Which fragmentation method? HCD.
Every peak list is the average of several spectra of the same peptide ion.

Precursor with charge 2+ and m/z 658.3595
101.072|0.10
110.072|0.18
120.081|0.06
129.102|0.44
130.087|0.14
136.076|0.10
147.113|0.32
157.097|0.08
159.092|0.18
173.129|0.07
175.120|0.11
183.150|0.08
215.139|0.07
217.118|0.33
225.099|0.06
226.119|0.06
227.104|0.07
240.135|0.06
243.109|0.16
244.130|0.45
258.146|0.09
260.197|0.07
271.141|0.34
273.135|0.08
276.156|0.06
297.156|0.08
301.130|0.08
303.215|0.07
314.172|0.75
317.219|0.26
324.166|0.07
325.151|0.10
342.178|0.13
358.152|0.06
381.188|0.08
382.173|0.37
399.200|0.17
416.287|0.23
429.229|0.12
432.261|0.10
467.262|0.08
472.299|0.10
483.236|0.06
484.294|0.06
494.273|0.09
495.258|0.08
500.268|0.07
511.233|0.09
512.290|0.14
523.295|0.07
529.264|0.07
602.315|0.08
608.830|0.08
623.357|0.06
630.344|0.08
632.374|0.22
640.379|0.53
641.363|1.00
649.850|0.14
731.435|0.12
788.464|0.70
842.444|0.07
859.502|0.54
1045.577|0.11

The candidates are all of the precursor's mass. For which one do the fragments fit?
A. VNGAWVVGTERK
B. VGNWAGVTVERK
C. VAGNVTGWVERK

Result: B, VGNWAGVTVERK. The number of matched b and y ions is 9 for A, 12 for B and 5 for C.

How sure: confident
Fragment matches: 788.464 -> y7; 859.502 -> y8; 129.102 -> a2; 271.141 -> b3; 147.113 -> y1; 632.374 -> y5; 159.092 -> immonium W; 649.850 -> parent-NH3++; 130.087 -> y1-NH3; 731.435 -> y6; 429.229 -> int. VTVE; 1045.577 -> y9; 432.261 -> y3; 511.233 -> b5-NH3; 258.146 -> int. GVT; 157.097 -> b2; 608.830 -> y11++; 303.215 -> y2; 523.295 -> y9++; 358.152 -> int. GNW; 240.135 -> int. GVT-H2O